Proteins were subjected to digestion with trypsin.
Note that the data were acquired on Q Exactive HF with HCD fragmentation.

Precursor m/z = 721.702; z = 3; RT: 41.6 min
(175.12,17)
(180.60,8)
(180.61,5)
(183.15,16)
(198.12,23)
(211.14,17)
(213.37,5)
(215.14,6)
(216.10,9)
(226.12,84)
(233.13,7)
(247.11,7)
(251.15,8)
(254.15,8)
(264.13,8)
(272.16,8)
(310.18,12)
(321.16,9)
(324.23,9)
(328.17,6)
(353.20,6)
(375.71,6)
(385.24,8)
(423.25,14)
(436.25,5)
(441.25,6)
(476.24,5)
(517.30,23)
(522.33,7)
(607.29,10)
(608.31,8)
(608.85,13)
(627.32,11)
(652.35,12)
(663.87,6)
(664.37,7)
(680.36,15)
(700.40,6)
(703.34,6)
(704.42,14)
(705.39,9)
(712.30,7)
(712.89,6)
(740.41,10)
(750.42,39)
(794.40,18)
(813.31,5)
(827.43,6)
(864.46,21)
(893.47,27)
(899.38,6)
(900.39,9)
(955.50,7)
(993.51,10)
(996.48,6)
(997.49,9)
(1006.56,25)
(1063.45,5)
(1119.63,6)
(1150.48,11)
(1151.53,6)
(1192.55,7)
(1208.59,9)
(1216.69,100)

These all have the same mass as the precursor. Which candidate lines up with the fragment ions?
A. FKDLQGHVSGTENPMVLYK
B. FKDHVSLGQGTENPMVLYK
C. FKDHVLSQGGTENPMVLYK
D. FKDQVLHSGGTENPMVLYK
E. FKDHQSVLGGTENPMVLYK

Option C.

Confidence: secure, 99%
Assigned peaks:
- y2, 310.18
- y3, 423.25
- y4, 522.33
- y6, 750.42
- y6 2+, 375.71
- y7, 864.46
- y8, 993.51
- y11, 1208.59
- b5, 627.32
- b6, 740.41
- b7, 827.43
- b8, 955.50
- y13-H2O 2+, 703.34